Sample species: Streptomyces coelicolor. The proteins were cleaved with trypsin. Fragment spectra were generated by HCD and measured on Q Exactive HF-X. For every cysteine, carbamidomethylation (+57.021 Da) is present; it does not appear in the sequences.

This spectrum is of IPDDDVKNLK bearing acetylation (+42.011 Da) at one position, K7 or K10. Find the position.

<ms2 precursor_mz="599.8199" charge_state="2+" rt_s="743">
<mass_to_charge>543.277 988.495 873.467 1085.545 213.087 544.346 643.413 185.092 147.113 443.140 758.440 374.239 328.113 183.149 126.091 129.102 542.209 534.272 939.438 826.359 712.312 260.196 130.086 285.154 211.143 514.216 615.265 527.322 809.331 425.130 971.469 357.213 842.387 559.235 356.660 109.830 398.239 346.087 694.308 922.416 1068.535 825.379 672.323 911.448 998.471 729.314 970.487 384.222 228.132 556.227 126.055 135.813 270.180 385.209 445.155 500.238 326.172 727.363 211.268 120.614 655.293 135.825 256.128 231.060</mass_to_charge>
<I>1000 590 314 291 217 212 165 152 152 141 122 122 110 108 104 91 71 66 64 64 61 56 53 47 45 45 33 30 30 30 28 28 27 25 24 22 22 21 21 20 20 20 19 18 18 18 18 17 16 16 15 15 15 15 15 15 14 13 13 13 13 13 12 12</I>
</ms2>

The peptide is IPDDDVK[+42.0106]NLK, with the modification on K7. On the basis of y1 at 147.113, y3 at 374.239 and b8 at 939.438, the site that fits is K7, not K10.

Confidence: 99%
Peaks accounted for:
126.091: imm(K(ac)-NH3)
129.102: y1-H2O
130.086: y1-NH3
147.113: y1
183.149: a2
185.092: PD-CO internal
211.143: b2
213.087: PD internal
228.132: NL internal
231.060: DD internal
260.196: y2
270.180: VK[+42.0106] internal
285.154: K[+42.0106]N internal
326.172: b3
328.113: PDD internal
346.087: DDD internal
357.213: y3-NH3
374.239: y3
384.222: VK[+42.0106]N internal
385.209: DVK[+42.0106] internal
398.239: K[+42.0106]NL internal
443.140: PDDD internal
445.155: DDDV internal
500.238: DDVK[+42.0106] internal
527.322: y4-NH3
534.272: y9-H2O²⁺
542.209: PDDDV internal
543.277: y9²⁺
544.346: y4
556.227: b5
643.413: y5
655.293: b6
712.312: PDDDVK[+42.0106] internal
758.440: y6
873.467: y7
911.448: a8
922.416: b8-NH3
939.438: b8
970.487: y8-H2O
971.469: y8-NH3
988.495: y8
1085.545: y9